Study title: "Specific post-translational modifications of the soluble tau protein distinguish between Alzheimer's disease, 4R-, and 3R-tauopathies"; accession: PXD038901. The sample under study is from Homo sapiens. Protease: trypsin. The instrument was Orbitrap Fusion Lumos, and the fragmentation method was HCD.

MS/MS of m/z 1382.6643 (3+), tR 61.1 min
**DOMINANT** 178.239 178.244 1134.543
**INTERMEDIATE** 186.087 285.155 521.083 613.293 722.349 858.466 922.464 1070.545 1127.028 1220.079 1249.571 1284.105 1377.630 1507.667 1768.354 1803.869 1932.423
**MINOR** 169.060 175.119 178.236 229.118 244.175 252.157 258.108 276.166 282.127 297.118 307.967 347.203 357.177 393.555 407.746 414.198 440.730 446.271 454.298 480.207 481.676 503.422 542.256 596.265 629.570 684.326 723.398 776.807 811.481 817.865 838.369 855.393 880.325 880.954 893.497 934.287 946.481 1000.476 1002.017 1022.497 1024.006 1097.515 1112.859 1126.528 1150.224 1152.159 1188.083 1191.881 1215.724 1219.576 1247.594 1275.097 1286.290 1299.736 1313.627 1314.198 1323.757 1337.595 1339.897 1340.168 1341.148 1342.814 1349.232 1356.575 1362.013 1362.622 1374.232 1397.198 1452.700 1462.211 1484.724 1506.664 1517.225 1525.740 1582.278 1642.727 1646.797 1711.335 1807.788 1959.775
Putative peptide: GQVEQANQELQELIQSVKDFLNQEGADPDSIEM(+15.99)VATR
Chance of being right: 99%
Modifications: oxidation on M33
Precursor mass error: -3.6 ppm
Protein: Laminin subunit beta-2 (LAMB2, P55268)
Order taken from the database: G1-Q2, N7-Q8, E9-L10, Q11-Q15, S16-V17, K18-N22, G25-A26, P28-D29, S30-I31, E32-M33
Annotated peaks: 169.060 = b2-NH3 | 175.119 = y1 | 186.087 = b2 | 258.108 = int. EGA | 276.166 = y2 | 285.155 = b3 | 347.203 = y3 | 357.177 = int. QVE | 414.198 = b4 | 446.271 = y4 | 542.256 = b5 | 596.265 = b6-NH3 | 613.293 = b6 | 722.349 = y6 | 817.865 = y15++ | 838.369 = b8-NH3 | 855.393 = b8 | 858.466 = y8-CH4SO | 922.464 = y8 | 1070.545 = y10-CH4SO | 1097.515 = b10 | 1126.528 = y20++ | 1127.028 = y20++ iso1 | 1134.543 = y10 | 1219.576 = y22++ | 1220.079 = y22++ iso1 | 1249.571 = y11 | 1275.097 = y23-NH3++ | 1313.627 = y13-CH4SO | 1337.595 = b12-NH3 | 1377.630 = y13 | 1452.700 = y26-NH3++ | 1506.664 = y14 | 1507.667 = y14 iso1 | 1768.354 = b32-H2O++